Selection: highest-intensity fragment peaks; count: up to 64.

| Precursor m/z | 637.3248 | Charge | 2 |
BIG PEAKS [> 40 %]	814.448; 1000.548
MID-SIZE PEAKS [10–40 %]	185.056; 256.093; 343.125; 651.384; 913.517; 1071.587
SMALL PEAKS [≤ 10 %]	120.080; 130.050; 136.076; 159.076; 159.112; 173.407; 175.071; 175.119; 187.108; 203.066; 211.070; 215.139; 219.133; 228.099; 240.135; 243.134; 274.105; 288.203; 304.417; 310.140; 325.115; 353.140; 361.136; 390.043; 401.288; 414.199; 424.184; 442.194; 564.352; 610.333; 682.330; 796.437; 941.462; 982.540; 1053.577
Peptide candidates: {"DSASVYSYLLR": 0.99}
Mass error: +0.0 ppm; Matched intensity: 89%; Bond coverage: 9 of 10; From protein: Bacterial membrane protein YfhO (FEAC_09650, A0A0D8FVE5); Species: Ferrimicrobium acidiphilum; Measured neutral mass: 1272.635 Da
Peak assignments: immonium Y at 136.076, int(SA) at 159.076, int(SV-CO) at 159.112, a2 at 175.071, y1 at 175.119, b2-H2O at 185.056, int(SV) at 187.108, b2 at 203.066, b3-H2O at 256.093, b3 at 274.105, y2 at 288.203, b4-H2O at 343.125, b4 at 361.136, y3 at 401.288, b5-H2O at 442.194, y4 at 564.352, y5 at 651.384, y6-H2O at 796.437, y6 at 814.448, y7 at 913.517, y8-H2O at 982.540, y8 at 1000.548, y9-H2O at 1053.577, y9 at 1071.587

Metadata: Source species: Ferrimicrobium acidiphilum DSM 19497. Conditions of this sample: strain: DSM 19497; material: cells. Digestion was done with trypsin. Spectra were recorded on Orbitrap Fusion using HCD fragmentation.